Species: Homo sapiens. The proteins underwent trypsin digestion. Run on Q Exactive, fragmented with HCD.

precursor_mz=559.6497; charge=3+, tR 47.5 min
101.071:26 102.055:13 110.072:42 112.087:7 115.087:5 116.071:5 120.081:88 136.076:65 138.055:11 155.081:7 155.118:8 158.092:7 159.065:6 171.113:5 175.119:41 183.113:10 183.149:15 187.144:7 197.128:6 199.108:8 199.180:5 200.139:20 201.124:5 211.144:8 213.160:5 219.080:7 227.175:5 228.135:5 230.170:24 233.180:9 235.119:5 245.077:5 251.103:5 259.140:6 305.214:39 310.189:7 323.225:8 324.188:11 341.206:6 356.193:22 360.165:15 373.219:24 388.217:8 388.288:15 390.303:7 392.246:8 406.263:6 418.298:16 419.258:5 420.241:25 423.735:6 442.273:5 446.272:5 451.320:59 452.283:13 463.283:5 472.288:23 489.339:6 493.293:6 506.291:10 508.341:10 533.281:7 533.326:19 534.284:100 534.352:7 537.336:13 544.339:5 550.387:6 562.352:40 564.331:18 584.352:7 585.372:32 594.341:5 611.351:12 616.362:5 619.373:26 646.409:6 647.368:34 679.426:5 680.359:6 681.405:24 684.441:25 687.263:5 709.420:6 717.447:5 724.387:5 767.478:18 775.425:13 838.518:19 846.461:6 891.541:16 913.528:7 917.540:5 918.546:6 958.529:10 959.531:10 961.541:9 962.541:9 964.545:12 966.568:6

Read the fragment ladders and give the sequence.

The 3+ precursor ion, m/z 559.6497, has neutral mass 1675.927 Da.

y series, read from the C-terminus, beginning at water plus a proton (19.018):
y1 175.119: +156.101 = R
y3 373.219: +198.100 = perhaps P + T (order unknown)
y4 472.288: +99.069 = V
y5 585.372: +113.084 = L/I
y6 684.441: +99.069 = V
Difference between MH+ and the last y ion: 992.49 = a gap (residues unknown)

b fragments, read from the N-terminus, starting with one proton (1.007):
b1 420.241: +419.234 = D with the terminal +304.21
b2 534.284: +114.043 = N
b3 647.368: +113.084 = L/I
b4 775.425: +128.057 = Q
b5 846.461: +71.036 = A

b 846.461 plus y 684.441 differs from the neutral mass plus two protons by 147.04 = M(+15.99)

Result: (+304.21)-DNLQAM(+15.99)VLV(198.100 Da)R, incomplete where a mass is shown. Read L as L or I.

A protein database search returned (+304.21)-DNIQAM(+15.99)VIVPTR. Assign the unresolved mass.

198.100: PT, 198.100 by calculation
Calculated mass 1675.925 Da; observed 1675.927 Da.

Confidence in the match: 0.99
Peak annotations: imm(Q) = 101.071; imm(R-NH3) = 112.087; y1-NH3 = 158.092; y1 = 175.119; y4-NH3^2 = 228.135; y2-NH3 = 259.140; intact tag = 305.214; y3-NH3 = 356.193; y3 = 373.219; a1 = 392.246; b1 = 420.241; y4 = 472.288; a2 = 506.291; b2 = 534.284; y5 = 585.372; a3 = 619.373; b3 = 647.368; y6 = 684.441; y7-CH4SO = 767.478; b4 = 775.425; y8-CH4SO = 838.518; b5 = 846.461; y9-CH4SO = 966.568